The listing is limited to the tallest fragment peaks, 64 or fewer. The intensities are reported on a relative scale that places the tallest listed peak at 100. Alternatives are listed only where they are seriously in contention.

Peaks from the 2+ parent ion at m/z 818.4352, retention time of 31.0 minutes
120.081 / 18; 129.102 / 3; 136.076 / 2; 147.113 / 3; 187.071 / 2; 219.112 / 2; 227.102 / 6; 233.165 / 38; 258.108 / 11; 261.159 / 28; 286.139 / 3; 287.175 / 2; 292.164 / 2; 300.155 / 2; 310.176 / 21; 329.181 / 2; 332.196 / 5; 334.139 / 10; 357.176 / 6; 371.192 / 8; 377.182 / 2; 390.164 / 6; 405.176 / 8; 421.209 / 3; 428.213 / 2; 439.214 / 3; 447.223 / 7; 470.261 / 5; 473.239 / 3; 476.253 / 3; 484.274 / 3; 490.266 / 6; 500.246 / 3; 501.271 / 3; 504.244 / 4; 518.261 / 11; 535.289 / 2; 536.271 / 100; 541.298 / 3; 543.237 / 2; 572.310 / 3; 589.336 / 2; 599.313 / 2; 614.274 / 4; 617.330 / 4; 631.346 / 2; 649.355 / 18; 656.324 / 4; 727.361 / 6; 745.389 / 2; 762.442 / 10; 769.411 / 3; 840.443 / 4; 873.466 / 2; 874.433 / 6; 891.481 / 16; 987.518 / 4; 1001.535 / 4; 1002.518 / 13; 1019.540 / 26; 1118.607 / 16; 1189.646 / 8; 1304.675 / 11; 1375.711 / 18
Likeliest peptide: LFADAVQELLPQ[Deamidated]YK 0.99
Modifications: deamidation on Q12 | Elemental formula: C77H118N16O23 | Explained intensity: 91% | Protein match: DNA replication licensing factor MCM7 (MCM7, P33993) | Order not shown by the fragments: L1-F2
Matched peaks: y1 147.11, y2 310.18, y3 439.21, y4 536.27, y5 649.36, y6 762.44, y7 891.48, y8 1019.54, y9 1118.61, y10 1189.65, y11 1304.68, y12 1375.71, b2 261.16, b3 332.20, b4 447.22, b5 518.26, b6 617.33, b7 745.39, b8 874.43, b9 987.52, y1-18 129.10, y2-18 292.16, y3-18 421.21, y7-18 873.47, y8-18 1001.54, y8-17 1002.52, y8-18^2 501.27, b5-18 500.25, b6-18 599.31, a2 233.17, a5 490.27, a6 589.34, AD internal 187.07, FA internal 219.11, PQ[Deamidated] internal 227.10, QE internal 258.11, DAV internal 286.14, FAD internal 334.14, VQE internal 357.18, QEL internal 371.19, PQ[Deamidated]Y internal 390.16, FADA internal 405.18, AVQE internal 428.21, VQEL internal 470.26, QELL internal 484.27, imm. F 120.08, imm. Y 136.08

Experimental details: Taxon: Homo sapiens. Experimental condition: run type: fraction series; strain: HEK293; material: cells; fraction: 07. Digestion: trypsin. Fragmented using HCD.